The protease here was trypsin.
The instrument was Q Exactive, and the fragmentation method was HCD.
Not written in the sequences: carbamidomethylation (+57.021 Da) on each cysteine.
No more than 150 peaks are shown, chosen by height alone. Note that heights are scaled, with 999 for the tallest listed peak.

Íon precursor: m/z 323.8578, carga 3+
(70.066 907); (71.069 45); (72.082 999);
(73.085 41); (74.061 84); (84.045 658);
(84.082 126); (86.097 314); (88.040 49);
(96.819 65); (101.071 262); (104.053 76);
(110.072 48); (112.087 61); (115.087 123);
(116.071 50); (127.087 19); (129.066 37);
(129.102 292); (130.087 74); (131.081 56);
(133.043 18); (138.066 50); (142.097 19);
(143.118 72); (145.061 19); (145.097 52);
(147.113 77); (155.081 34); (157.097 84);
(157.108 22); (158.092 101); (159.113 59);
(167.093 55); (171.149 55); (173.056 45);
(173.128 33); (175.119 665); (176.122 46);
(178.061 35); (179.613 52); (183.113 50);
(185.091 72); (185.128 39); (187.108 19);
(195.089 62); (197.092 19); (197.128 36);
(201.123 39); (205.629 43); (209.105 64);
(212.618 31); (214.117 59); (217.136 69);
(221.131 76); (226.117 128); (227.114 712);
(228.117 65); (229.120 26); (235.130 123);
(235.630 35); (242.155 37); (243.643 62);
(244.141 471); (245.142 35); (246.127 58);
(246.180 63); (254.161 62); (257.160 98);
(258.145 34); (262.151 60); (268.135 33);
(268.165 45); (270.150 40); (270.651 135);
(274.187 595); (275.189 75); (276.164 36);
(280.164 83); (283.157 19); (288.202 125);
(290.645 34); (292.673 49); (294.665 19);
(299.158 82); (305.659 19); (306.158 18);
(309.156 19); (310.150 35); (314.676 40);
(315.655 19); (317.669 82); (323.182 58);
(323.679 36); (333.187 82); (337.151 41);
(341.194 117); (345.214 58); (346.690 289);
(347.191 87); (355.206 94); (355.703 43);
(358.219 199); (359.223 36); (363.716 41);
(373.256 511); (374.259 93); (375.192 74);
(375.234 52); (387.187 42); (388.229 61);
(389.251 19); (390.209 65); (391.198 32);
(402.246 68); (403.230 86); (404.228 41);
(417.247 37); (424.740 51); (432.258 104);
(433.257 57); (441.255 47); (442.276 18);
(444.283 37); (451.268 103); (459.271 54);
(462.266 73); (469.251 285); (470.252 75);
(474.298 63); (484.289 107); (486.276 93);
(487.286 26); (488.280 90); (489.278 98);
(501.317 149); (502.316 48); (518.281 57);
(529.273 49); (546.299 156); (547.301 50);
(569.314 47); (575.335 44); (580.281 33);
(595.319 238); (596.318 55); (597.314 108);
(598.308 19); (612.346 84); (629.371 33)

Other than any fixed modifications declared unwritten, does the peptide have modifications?
Nope.

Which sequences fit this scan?
SRPQQVVR
Reliability: near certain, 99%

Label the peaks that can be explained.
175.119 [y1], 274.187 [y2], 373.256 [y3], 501.317 [y4], 629.371 [y5], 363.716 [y6++], 244.141 [b2], 341.194 [b3], 469.251 [b4], 235.130 [b4++], 597.314 [b5], 299.158 [b5++], 157.108 [y1-H2O], 158.092 [y1-NH3], 257.160 [y2-NH3], 484.289 [y4-NH3], 612.346 [y5-NH3], 355.206 [y6-NH3++], 227.114 [b2-NH3], 580.281 [b5-NH3], 290.645 [b5-NH3++], 441.255 [a4], 569.314 [a5], 226.117 [internal PQ], 254.161 [internal RP], 70.066 [immonium P], 72.082 [immonium V], 84.045 [immonium Q-NH3], 101.071 [immonium Q], 112.087 [immonium R-NH3], 71.069 [immonium P iso1], 73.085 [immonium V iso1], 176.122 [y1 iso1], 228.117 [b2-NH3 iso1], 229.120 [b2-NH3 iso2], 235.630 [b4++ iso1], 245.142 [b2 iso1], 275.189 [y2 iso1], 374.259 [y3 iso1], 470.252 [b4 iso1], 502.316 [y4 iso1]

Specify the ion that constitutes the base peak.
Peak at m/z 72.082, assigned immonium V: the immonium ion of valine.

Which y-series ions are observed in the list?
y1, y2, y3, y4, y5 and y6.

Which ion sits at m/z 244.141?
Peak at m/z 244.141, assigned b2: the first 2 residues (SR), charge 1+.

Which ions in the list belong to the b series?
b2, b3, b4 and b5.